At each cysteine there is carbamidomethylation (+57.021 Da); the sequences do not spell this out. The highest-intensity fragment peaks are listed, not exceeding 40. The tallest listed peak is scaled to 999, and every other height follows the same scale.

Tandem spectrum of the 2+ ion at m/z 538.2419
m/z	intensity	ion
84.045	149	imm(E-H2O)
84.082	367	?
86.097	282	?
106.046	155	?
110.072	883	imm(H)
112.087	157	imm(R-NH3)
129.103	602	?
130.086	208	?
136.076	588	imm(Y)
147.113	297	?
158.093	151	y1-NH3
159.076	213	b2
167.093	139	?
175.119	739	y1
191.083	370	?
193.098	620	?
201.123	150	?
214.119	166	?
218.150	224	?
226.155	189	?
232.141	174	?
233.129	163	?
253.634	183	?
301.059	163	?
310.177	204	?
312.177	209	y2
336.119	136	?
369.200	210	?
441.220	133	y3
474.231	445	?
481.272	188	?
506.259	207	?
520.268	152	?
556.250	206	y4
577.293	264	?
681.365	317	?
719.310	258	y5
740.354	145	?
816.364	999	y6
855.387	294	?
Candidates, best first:
  TGTPYDEHR [99%]
Mods: none | Error: -3.5 ppm | Bonds covered: 7 of 8 | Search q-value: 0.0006 | Protein match: 2-oxoadipate dioxygenase/decarboxylase (SRIMR7_35060, A0ABY3ZAN7) | Protein positions: 418-426 | Neutral mass: 1074.469 Da

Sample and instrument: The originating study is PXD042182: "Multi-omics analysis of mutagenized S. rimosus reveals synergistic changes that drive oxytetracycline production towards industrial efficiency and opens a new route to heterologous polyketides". Sample source (organism): Streptomyces rimosus subsp. rimosus. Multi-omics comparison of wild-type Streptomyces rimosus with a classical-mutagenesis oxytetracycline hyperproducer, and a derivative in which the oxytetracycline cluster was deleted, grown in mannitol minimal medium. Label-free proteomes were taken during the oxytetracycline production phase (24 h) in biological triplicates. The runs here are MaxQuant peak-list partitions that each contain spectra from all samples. Sample details: material: cells. The sample was digested using trypsin. Analysis was carried out on Q Exactive HF. These are deconvoluted peaks, so an ion of higher charge, the precursor included, can appear at its 1+ m/z.